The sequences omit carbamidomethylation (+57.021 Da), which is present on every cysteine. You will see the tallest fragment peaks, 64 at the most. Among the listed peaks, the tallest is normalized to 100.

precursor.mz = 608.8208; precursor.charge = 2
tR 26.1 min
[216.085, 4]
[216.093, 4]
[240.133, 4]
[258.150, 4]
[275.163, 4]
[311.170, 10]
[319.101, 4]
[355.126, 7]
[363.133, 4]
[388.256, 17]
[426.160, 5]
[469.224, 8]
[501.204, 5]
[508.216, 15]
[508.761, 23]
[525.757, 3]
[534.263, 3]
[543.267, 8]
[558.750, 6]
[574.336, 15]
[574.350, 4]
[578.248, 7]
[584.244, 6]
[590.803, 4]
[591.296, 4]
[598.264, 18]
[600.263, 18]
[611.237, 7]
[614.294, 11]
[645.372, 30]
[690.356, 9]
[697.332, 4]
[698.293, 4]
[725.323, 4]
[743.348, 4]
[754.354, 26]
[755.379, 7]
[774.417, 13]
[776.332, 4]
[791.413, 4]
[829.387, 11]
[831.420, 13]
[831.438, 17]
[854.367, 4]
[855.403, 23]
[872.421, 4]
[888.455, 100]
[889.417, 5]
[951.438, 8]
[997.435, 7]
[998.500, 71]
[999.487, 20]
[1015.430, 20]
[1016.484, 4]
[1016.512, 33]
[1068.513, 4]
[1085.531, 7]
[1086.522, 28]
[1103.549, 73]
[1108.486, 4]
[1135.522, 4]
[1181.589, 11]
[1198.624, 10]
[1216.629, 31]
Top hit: ISQGGEAWLQK
Chance of being right: 99%
Formula: C54H85N15O17
Calculated mass: 1215.6248 Da
Precursor mass error: +1.9 ppm
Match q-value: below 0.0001
Organism: Caulobacter vibrioides
Ions assigned:
m/z 258.150: y2-NH3
m/z 311.170: b3-H2O
m/z 388.256: y3
m/z 508.761: y9^2
m/z 543.267: y10-H2O^2
m/z 574.336: y4
m/z 645.372: y5
m/z 774.417: y6
m/z 829.387: b8
m/z 831.438: y7
m/z 888.455: y8
m/z 998.500: y9-H2O
m/z 999.487: y9-NH3
m/z 1016.512: y9
m/z 1085.531: y10-H2O
m/z 1086.522: y10-NH3
m/z 1103.549: y10
m/z 1216.629: parent
Likely interfering peptide: TTCTGVEM(+15.99)FR (2+), giving b3 363.133, y3 469.224, y4 598.264, y5 697.332, y6 754.354, y7 855.403, y8 1015.430

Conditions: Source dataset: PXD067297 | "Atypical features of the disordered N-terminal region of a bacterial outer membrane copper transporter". The sample was prepared from Caulobacter vibrioides NA1000. The digestion used trypsin. The instrument was timsTOF Pro.